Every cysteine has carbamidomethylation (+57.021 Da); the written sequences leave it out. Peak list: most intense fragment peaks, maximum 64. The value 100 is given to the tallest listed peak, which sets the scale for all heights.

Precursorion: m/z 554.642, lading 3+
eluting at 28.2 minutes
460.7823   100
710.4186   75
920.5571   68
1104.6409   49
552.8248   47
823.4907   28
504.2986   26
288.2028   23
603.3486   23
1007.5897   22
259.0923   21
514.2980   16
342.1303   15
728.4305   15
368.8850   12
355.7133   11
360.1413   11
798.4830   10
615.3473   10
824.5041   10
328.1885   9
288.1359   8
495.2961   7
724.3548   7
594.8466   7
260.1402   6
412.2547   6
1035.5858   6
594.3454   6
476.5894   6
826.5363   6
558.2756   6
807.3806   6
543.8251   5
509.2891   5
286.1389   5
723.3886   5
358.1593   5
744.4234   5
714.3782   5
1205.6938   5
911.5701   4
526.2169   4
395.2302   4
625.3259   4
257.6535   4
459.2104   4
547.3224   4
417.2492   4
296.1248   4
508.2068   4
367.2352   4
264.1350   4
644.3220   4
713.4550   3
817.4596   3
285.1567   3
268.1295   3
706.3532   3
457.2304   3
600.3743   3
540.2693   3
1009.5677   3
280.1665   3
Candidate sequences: no confident match
Precursor neutral mass: 1660.904 Da

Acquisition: Sample: Myxococcus xanthus DK 1622. Experimental condition: strain: DK1622 background; material: cells. Proteins were digested with trypsin. Measured on Orbitrap Exploris 480 (HCD).